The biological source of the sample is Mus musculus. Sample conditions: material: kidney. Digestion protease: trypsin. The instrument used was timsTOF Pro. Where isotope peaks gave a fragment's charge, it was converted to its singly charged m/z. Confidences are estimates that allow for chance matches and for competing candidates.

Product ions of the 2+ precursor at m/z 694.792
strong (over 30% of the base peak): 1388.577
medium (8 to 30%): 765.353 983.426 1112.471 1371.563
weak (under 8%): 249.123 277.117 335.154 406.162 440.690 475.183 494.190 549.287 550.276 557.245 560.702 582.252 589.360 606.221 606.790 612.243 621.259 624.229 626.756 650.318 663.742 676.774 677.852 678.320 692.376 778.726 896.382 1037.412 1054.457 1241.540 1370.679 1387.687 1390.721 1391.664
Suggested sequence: FEESMSEK[+86.0368]C[+57.0215]R [90%]
Modifications: hydroxyisobutyrylation on K8 and carbamidomethylation on C9 | Intensity explained: 76% | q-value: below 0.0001 | Organism: Mus musculus | Observed mass: 1387.569 Da | Residues whose order the peaks leave open: C9-R10
Interpreted peaks: 249.12 -> a2; 277.12 -> b2; 335.15 -> y2; 406.16 -> b3; 475.18 -> b4-H2O; 549.29 -> y3; 606.22 -> b5-H2O; 621.26 -> y9 2+; 624.23 -> b5; 678.32 -> y4; 765.35 -> y5; 896.38 -> y6; 983.43 -> y7; 1037.41 -> b8-NH3; 1054.46 -> b8; 1112.47 -> y8; 1388.58 -> parent